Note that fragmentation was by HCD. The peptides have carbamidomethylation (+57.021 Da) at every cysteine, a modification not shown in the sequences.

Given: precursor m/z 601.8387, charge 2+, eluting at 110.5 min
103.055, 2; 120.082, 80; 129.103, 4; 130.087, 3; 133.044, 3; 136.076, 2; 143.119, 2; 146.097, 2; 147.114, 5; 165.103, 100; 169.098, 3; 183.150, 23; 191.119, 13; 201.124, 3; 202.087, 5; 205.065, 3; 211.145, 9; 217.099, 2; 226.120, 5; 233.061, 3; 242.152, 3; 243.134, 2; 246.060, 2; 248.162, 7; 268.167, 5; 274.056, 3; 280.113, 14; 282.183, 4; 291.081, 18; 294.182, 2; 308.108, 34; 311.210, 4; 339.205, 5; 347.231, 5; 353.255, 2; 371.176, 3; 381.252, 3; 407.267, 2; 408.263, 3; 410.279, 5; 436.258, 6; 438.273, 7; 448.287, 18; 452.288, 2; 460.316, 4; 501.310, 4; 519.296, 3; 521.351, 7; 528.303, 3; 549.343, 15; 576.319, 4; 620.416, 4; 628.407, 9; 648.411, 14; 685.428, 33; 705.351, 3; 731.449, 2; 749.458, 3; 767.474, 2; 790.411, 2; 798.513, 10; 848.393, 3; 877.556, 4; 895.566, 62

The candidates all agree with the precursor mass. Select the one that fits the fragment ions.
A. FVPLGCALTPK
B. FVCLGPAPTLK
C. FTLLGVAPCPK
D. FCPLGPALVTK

D: FCPLGPALVTK. Matched b and y ion counts: 2 for A, 2 for B, 2 for C and 11 for D.

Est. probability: 0.99
Matched peaks: Imm-F (120.08), y1-H2O+ (129.10), y1-NH3+ (130.09), Imm-C(cam) (133.04), y1+ (147.11), internal PA (169.10), internal PL-CO (183.15), internal VT (201.12), internal PL (211.15), internal GPA (226.12), y2+ (248.16), internal PLG (268.17), a2+ (280.11), internal PAL (282.18), b2+ (308.11), internal LGPA (339.21), y3+ (347.23), internal CPL (371.18), internal PALV (381.25), internal PLGPA (436.26), y9++ (448.29), y4+ (460.32), y10-H2O++ (519.30), y10++ (528.30), internal PLGPAL (549.34), y6+ (628.41), y7+ (685.43), y8+ (798.51), y9-H2O+ (877.56), y9+ (895.57)